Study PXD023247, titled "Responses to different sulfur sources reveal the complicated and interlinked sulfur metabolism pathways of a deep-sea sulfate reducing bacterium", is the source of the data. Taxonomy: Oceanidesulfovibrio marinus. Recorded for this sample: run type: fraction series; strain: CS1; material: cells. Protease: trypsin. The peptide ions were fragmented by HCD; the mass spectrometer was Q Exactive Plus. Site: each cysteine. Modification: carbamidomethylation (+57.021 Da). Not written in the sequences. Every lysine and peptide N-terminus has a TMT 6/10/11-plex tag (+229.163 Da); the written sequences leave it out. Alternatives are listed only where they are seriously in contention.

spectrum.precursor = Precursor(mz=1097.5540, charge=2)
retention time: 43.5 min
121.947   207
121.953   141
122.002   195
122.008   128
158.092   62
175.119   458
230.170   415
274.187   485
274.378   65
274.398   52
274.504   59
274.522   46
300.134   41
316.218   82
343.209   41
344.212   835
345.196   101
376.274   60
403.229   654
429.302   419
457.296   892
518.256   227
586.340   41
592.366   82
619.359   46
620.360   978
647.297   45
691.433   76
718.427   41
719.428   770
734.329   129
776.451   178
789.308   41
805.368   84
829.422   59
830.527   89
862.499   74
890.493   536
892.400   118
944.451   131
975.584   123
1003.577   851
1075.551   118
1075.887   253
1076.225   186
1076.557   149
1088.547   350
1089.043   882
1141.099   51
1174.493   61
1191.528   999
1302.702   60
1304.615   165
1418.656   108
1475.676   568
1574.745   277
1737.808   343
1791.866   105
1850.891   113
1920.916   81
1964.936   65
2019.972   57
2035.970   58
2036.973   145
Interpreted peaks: y1+ +R 175.12, y2+ +V 274.19, y3+ +E 403.23, y4+ +D 518.26, y5+ +E 647.30, y6+ +S 734.33, y7+ +A 805.37, y8+ +S 892.40, y10+ +PW(+15.99) 1191.53, y11+ +L 1304.62, y12+ +N 1418.66, y13+ +G 1475.68, y14+ +V 1574.75, y15+ +Y 1737.81, y16+ +I 1850.89, b1+ +N 344.21, b2+ +I 457.30, b3+ +Y 620.36, b4+ +V 719.43, b5+ +G 776.45, b6+ +N 890.49, b7+ +L 1003.58, b9+ +PW(+15.99) 1302.70, b14+ 1791.87, b15+ +E 1920.92, b16+ +V 2019.97, y1-NH3+ 158.09, y10-NH3+ 1174.49, a1+ 316.22, a2+ 429.30, a3+ 592.37, a4+ 691.43, a6+ 862.50, a7+ 975.58, precursor-H2O++ 1088.55, precursor-NH3++ 1089.04, int PW(+15.99) 300.13, intact tag 230.17
Best candidate: NIYVGNLPW(+15.99)SASEDEVR (70%) or none of these (30%)
Precursor neutral mass: 2193.093 Da